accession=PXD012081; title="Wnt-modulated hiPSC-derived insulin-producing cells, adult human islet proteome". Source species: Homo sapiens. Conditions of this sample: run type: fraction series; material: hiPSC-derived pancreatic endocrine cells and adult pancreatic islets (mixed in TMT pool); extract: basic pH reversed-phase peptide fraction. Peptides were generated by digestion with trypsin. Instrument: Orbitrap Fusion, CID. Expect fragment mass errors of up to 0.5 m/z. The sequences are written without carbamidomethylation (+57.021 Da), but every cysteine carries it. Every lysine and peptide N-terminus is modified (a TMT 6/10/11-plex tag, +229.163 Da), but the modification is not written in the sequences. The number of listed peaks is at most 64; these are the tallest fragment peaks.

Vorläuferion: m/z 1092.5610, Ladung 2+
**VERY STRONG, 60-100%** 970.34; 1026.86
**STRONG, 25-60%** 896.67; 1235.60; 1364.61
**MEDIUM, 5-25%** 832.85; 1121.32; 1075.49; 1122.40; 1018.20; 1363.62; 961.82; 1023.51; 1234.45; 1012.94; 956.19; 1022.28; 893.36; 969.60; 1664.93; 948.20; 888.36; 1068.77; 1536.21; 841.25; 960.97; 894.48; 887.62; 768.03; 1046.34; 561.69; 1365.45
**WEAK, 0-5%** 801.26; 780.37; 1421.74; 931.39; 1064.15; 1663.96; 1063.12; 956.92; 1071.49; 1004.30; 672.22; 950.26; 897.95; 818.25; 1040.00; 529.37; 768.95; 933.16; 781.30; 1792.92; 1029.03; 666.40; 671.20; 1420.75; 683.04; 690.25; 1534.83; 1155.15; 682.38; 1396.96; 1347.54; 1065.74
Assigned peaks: b5 = 780.37; b5 iso1 = 781.30; b6 = 893.36; b6 iso1 = 894.48; b14++ = 896.67; y8-NH3 = 933.16; y8 = 950.26; b15++ = 970.34; b7-H2O = 1004.30; b7 = 1022.28; b16++ = 1026.86; y9-NH3 = 1046.34; b8 = 1121.32; b9 = 1234.45; b10 = 1363.62; b11 = 1420.75
Possible identities:
1. LGEHNIEVLEGNEQFIN (99%)
Modifications: only the fixed ones | Chemical formula: C93[13C]4H151N24[15N]O32 | Calculated mass: 2183.1062 Da | Precursor error: +0.6 ppm | Share of listed intensity explained: 48% | Termini: one end was not made by the enzyme